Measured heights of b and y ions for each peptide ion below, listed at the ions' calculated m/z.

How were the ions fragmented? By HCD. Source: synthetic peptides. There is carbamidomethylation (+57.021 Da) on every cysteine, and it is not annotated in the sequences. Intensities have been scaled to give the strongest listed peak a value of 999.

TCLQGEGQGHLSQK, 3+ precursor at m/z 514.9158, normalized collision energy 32
147.113 / 865 = y1 | 262.086 / 999 = b2 | 362.203 / 286 = y3 | 375.170 / 198 = b3 | 520.760 / 899 = y10²⁺ |
584.789 / 421 = y11²⁺ | 641.331 / 612 = y12²⁺ | 669.368 / 216 = y6 | 721.346 / 191 = y13²⁺ | 854.448 / 243 = y8 |
1040.512 / 370 = y10

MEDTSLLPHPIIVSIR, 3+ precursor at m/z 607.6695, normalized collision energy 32
175.119 / 89 = y1 | 261.090 / 363 = b2 | 375.235 / 44 = y3 | 376.117 / 131 = b3 | 399.266 / 93 = y7²⁺ |
467.795 / 196 = y8²⁺ | 474.303 / 63 = y4 | 477.165 / 21 = b4 | 516.322 / 450 = y9²⁺ | 572.864 / 115 = y10²⁺ |
587.388 / 90 = y5 | 629.406 / 75 = y11²⁺ | 672.922 / 192 = y12²⁺ | 677.281 / 13 = b6 | 700.472 / 54 = y6 |
723.446 / 176 = y13²⁺ | 780.959 / 380 = y14²⁺ | 797.524 / 959 = y7 | 845.480 / 178 = y15²⁺ | 934.583 / 112 = y8 |
1031.636 / 999 = y9 | 1144.720 / 79 = y10 | 1257.804 / 14 = y11 | 1344.836 / 11 = y12

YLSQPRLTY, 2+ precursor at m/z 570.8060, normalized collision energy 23
182.081 / 92 = y1 | 277.155 / 377 = b2 | 283.129 / 47 = y2 | 364.187 / 58 = b3 | 429.745 / 5 = b7²⁺ |
432.732 / 51 = y7²⁺ | 489.274 / 33 = y8²⁺ | 492.245 / 76 = b4 | 552.314 / 22 = y4 | 649.367 / 575 = y5 |
745.399 / 12 = b6 | 777.425 / 90 = y6 | 858.483 / 38 = b7 | 864.457 / 999 = y7 | 959.531 / 58 = b8 |
977.541 / 69 = y8

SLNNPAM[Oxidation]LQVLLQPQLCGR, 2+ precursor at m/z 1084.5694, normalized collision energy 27
175.119 / 63 = y1 | 232.140 / 59 = y2 | 392.171 / 103 = y3 | 429.209 / 49 = b4 | 505.255 / 36 = y4 |
656.364 / 47 = y11²⁺ | 730.366 / 999 = y6 | 744.334 / 73 = b7 | 857.419 / 116 = b8 | 858.425 / 447 = y7 |
870.468 / 200 = y15²⁺ | 971.509 / 213 = y8 | 985.477 / 77 = b9 | 1183.662 / 181 = y10 | 1197.630 / 80 = b11 |
1310.714 / 84 = b12 | 1311.720 / 248 = y11 | 1424.804 / 145 = y12 | 1438.772 / 144 = b13 | 1571.840 / 85 = y13 |
1739.930 / 69 = y15

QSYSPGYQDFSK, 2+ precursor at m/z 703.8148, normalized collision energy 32
147.113 / 68 = y1 | 216.098 / 172 = b2 | 234.145 / 135 = y2 | 379.161 / 125 = b3 | 381.213 / 151 = y3 |
466.193 / 38 = b4 | 471.222 / 417 = y8²⁺ | 496.240 / 159 = y4 | 514.738 / 49 = y9²⁺ | 624.299 / 125 = y5 |
787.362 / 95 = y6 | 844.384 / 243 = y7 | 941.436 / 999 = y8 | 1028.468 / 269 = y9 | 1191.532 / 140 = y10 |
1260.517 / 13 = b11 | 1278.564 / 51 = y11